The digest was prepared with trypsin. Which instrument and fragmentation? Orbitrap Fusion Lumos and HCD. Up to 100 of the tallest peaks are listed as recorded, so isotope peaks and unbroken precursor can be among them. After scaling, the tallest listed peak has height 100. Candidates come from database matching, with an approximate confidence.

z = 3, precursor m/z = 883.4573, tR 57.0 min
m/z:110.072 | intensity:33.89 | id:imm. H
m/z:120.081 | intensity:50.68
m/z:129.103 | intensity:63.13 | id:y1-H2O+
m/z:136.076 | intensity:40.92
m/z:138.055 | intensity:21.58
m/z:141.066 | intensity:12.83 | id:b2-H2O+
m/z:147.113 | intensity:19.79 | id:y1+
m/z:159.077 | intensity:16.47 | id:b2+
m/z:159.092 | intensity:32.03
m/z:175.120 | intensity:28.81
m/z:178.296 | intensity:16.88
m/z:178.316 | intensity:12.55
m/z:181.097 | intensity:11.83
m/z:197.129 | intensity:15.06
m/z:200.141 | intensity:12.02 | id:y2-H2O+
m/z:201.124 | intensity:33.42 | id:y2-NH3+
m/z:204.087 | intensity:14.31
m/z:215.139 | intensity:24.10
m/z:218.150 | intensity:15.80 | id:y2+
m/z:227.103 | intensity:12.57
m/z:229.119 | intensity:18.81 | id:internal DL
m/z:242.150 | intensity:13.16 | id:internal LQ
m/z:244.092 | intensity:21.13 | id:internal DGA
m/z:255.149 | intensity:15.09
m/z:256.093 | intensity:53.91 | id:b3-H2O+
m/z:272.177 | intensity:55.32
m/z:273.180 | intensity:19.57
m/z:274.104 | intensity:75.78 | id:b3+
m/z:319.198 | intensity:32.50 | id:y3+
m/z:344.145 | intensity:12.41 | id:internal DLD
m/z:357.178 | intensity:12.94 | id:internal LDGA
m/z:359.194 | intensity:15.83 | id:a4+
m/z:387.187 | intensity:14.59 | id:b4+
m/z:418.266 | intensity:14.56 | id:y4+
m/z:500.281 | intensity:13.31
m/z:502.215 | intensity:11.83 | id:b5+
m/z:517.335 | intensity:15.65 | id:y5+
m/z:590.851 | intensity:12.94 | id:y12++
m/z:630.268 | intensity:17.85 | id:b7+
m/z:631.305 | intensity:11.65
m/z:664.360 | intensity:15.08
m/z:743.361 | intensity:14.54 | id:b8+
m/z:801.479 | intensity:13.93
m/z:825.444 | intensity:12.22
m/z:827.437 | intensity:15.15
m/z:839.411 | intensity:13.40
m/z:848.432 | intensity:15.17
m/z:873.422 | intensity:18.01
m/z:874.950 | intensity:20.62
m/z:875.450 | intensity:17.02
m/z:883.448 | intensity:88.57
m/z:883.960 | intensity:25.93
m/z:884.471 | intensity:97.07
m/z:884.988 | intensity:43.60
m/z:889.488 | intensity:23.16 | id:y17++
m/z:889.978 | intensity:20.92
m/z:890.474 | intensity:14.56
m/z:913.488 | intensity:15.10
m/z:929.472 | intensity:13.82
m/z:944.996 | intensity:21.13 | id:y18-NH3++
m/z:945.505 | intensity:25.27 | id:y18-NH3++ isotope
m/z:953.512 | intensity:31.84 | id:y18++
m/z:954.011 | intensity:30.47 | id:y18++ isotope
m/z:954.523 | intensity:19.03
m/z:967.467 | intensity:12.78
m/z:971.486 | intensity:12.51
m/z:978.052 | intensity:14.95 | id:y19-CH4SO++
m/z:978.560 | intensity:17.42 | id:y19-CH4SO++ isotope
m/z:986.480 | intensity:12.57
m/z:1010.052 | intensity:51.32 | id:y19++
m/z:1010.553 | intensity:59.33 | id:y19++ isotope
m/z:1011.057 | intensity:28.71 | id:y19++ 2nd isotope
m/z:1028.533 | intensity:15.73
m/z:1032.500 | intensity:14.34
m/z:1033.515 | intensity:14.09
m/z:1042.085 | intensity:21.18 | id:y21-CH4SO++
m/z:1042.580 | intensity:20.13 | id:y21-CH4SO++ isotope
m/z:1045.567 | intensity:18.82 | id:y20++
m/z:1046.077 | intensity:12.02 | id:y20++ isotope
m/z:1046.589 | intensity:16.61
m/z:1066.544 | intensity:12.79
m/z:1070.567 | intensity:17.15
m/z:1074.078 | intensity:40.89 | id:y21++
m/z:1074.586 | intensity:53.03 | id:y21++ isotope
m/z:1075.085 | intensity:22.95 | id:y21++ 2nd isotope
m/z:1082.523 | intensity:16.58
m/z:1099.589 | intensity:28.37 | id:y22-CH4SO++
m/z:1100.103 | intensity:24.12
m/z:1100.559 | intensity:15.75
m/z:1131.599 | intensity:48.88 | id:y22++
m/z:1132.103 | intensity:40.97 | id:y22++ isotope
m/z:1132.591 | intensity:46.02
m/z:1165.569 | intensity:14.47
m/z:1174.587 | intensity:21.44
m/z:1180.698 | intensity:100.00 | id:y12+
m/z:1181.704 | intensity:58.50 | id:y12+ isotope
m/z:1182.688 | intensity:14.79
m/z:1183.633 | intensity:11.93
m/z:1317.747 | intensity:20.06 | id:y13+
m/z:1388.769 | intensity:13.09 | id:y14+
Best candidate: ASDLDGALQEM(ox)LAHPGPALLDVVTAK [secure, 99%]
PTMs: oxidation on M11
Elemental formula: C115H190N30O39S
Precursor mass error: -1.0 ppm
Intensity explained: 54%
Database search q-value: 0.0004
Measured neutral mass: 2647.350 Da